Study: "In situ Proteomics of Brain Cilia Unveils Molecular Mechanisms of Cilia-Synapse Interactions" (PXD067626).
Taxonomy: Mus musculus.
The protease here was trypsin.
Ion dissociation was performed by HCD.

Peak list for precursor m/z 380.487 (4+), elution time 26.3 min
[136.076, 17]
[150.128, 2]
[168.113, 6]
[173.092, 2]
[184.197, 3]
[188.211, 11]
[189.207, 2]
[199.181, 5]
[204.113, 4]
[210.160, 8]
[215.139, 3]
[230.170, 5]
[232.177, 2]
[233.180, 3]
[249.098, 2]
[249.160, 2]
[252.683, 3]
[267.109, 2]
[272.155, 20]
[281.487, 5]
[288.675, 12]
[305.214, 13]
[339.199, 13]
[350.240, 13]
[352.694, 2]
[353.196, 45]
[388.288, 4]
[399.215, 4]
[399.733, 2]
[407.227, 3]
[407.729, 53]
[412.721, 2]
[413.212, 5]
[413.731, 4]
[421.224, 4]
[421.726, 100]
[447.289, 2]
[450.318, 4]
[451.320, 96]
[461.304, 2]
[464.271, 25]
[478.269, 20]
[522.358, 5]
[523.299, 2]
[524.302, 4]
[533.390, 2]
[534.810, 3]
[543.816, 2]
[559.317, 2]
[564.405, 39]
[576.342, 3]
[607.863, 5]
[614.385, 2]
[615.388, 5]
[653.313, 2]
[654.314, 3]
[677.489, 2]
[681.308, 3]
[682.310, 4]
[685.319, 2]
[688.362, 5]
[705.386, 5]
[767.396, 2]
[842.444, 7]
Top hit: [TMTpro]-RDEHLLK[TMTpro] (95%)
Intensity explained: 57%
Bond coverage: 5 of 6
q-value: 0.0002
Observed mass: 1517.919 Da
Annotation:
ion	m/z
b4^2+	421.726
y1	451.320
b3^2+	353.196
y2	564.405
b5^2+	478.269
tag ion	305.214
b2^2+	288.675
b4	842.444
b4^3+	281.487
b3	705.386
b3-17	688.362
b4-17^2+	413.212
b6^2+	534.810
b2	576.342
b4-18^2+	412.721
internal EH	267.109
y3	677.489
b2-17	559.317
internal EH-18	249.098